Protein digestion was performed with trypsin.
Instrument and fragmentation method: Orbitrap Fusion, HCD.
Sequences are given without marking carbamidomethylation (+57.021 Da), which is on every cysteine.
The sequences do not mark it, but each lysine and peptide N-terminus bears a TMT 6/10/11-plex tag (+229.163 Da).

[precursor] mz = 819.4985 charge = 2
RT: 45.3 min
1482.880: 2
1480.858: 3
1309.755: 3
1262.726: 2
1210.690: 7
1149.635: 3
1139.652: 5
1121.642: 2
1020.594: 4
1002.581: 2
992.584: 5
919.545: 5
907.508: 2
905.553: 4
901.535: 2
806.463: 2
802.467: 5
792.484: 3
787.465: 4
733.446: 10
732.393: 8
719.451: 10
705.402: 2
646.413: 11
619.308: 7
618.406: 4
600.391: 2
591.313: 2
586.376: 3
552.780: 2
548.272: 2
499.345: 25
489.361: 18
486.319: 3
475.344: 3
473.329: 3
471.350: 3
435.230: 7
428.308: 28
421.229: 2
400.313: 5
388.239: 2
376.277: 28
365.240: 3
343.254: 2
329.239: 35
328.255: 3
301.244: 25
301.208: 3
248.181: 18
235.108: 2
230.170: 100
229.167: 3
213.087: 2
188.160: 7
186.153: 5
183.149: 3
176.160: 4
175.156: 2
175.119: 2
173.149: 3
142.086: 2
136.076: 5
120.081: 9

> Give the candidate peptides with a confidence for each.
VVAFSSVTELK, 0.99

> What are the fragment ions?
376.277	y1
489.361	y2
618.406	y3
719.451	y4
905.553	y6
992.584	y7
1139.652	y8
1210.690	y9
1309.755	y10
329.239	b1
428.308	b2
499.345	b3
646.413	b4
733.446	b5
919.545	b7
1020.594	b8
1149.635	b9
1262.726	b10
600.391	y3-H2O
1121.642	y8-H2O
802.467	b6-H2O
901.535	b7-H2O
1002.581	b8-H2O
301.244	a1
400.313	a2
471.350	a3
235.108	int. FS
120.081	imm(F)
230.170	whole tag

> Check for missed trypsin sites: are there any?
Count: 0.